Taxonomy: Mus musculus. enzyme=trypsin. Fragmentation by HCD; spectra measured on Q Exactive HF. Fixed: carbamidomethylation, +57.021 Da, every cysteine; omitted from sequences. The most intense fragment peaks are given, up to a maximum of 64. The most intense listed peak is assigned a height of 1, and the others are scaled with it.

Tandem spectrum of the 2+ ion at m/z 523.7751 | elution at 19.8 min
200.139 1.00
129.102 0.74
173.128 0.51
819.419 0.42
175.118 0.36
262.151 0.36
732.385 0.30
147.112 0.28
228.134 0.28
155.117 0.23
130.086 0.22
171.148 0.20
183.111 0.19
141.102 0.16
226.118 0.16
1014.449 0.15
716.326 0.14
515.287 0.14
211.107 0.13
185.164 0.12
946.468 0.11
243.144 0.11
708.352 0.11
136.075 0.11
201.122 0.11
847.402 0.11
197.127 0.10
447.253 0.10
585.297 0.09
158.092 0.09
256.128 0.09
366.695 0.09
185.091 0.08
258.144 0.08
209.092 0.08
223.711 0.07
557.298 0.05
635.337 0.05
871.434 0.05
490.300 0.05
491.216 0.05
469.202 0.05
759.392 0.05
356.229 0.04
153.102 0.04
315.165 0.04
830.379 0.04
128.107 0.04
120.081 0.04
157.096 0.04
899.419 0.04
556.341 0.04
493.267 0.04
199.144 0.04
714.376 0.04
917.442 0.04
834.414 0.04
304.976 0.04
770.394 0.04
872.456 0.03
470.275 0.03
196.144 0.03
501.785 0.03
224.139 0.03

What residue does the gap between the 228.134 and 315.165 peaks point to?
The match is serine (S): gap 87.031, residue mass 87.032.

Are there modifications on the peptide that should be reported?
No, there is none to report.

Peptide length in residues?
10 residues in total.

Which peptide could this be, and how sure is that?
NISPSTNSVK
Match confidence: 99%
Close rivals: none

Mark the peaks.
129.102	y1-H2O
130.086	y1-NH3
147.112	y1
200.139	a2
211.107	b2-NH3
228.134	b2
315.165	b3
366.695	y7++
447.253	y4
635.337	y6
714.376	y7-H2O
732.385	y7
819.419	y8

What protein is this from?
Vasculin (Gpbp1, Q6NXH3), residues 258 to 267.